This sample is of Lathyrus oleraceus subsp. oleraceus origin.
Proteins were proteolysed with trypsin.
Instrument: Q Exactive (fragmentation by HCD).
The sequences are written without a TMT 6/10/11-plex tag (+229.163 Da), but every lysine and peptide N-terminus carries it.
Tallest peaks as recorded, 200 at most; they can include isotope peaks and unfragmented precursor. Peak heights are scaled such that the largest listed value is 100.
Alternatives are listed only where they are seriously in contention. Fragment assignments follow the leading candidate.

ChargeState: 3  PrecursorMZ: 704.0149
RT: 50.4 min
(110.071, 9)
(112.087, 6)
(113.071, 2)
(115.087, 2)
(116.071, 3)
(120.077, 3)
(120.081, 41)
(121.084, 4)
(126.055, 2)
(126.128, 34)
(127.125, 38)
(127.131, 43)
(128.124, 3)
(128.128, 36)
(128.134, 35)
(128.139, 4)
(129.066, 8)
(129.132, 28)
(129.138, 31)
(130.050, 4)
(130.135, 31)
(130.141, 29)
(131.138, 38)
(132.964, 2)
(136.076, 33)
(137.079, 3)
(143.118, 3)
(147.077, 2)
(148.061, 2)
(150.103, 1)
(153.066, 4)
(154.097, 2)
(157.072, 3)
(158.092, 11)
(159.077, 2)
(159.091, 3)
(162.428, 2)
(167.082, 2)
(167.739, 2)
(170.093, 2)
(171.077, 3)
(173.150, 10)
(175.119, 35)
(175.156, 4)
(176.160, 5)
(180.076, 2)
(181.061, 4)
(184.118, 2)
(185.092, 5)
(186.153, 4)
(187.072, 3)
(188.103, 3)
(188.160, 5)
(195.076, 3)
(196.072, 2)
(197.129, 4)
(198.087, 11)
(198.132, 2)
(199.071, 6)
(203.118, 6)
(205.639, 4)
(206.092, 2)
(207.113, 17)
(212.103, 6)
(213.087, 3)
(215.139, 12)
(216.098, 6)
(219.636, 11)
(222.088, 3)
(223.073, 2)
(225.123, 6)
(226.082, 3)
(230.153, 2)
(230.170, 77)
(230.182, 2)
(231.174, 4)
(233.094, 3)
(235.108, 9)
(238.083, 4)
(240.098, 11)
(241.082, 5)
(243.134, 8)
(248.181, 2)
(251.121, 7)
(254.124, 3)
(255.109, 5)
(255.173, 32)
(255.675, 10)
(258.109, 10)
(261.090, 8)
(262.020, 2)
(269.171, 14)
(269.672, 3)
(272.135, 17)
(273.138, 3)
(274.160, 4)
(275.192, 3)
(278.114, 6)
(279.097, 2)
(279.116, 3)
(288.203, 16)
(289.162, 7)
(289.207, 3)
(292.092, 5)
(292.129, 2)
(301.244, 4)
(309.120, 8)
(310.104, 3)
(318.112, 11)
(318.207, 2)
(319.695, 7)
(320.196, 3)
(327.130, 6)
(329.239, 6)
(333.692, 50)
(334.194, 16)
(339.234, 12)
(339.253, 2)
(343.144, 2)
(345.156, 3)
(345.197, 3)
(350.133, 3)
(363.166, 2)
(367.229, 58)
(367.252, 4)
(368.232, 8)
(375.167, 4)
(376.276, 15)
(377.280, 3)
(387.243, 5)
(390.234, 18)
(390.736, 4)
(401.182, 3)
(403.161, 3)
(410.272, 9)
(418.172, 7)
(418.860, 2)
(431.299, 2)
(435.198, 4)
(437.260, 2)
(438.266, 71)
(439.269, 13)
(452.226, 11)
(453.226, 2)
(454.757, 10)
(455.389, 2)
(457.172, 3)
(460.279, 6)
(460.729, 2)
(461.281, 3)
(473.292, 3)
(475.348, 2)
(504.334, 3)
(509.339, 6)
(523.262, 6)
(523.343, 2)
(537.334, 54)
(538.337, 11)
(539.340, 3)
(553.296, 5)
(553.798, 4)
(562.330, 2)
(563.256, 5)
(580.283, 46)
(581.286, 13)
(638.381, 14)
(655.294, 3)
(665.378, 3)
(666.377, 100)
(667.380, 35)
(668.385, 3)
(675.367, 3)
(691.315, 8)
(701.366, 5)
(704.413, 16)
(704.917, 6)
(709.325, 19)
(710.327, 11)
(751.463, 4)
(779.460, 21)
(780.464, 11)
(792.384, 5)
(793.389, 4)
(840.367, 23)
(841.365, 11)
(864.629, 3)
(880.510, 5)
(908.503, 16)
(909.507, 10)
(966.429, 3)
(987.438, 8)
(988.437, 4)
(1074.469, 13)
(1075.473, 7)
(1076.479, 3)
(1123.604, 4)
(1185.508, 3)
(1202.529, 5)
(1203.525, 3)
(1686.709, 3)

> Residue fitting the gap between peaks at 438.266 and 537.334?
The spacing of 99.068 matches valine (V), whose residue mass is 99.068.

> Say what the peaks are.
imm. H 110.071
imm. R-NH3 112.087
imm. F 120.081
imm. F M+1 121.084
reporter ion 126.128
reporter ion 127.125
reporter ion 127.131
reporter ion 128.124
reporter ion 128.128
reporter ion 128.134
reporter ion 128.139
GA internal 129.066
reporter ion 129.132
reporter ion 129.138
reporter ion 130.135
reporter ion 130.141
reporter ion 131.138
imm. Y 136.076
imm. Y M+1 137.079
y1-NH3 158.092
EG-CO internal 159.077
y1 175.119
b1^2 184.118
EG internal 187.072
QS-CO internal 188.103
QS-H2O internal 198.087
SF-CO internal 207.113
EL-CO internal 215.139
QS internal 216.098
b2^2 219.636
EL-H2O internal 225.123
whole tag 230.170
whole tag M+1 231.174
ME-CO internal 233.094
SF internal 235.108
EQ-H2O internal 240.098
EL internal 243.134
FM-CO internal 251.121
EQ internal 258.109
ME internal 261.090
b3^2 269.171
b3^2 M+1 269.672
y2-NH3 272.135
y2-NH3 M+1 273.138
YN internal 278.114
FM internal 279.116
y2 289.162
GAY internal 292.129
MEG internal 318.112
b4^2 333.692
b4^2 M+1 334.194
a1 339.234
QSF-H2O internal 345.156
QSF internal 363.166
b1 367.229
b1 M+1 368.232
b5^2 390.234
b5^2 M+1 390.736
a2 410.272
y3-NH3 435.198
b2 438.266
b2 M+1 439.269
y3 452.226
y3 M+1 453.226
b6^2 454.757
a3 509.339
y4 523.262
b3 537.334
b3 M+1 538.337
b3 M+2 539.340
b8-H2O^2 553.296
b8-H2O^2 M+1 553.798
y5-NH3 563.256
y5 580.283
y5 M+1 581.286
a4 638.381
b4 666.377
b4 M+1 667.380
b4 M+2 668.385
y6-H2O 691.315
y6 709.325
y6 M+1 710.327
a5 751.463
b5 779.460
b5 M+1 780.464
y7 840.367
y7 M+1 841.365
a6 880.510
b6 908.503
b6 M+1 909.507
y8 987.438
y8 M+1 988.437
y9 1074.469
y9 M+1 1075.473
y9 M+2 1076.479
b8 1123.604
y10-NH3 1185.508
y10 1202.529
y10 M+1 1203.525

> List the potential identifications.
HAVELEQSFMEGAYNR - very high, 99%

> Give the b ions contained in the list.
b1, b2, b3, b4, b5, b6 and b8.

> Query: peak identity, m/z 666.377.
Identity of m/z 666.377: b4 - the first 4 residues (HAVE), charge 1+.

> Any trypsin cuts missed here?
No.

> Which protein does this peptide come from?
26S proteasome non-ATPase regulatory subunit 8 A (KIW84_060552, A0A9D5A2Z4, Pisum sativum), residues 144 to 159; it is shared, with other genes numbering 2.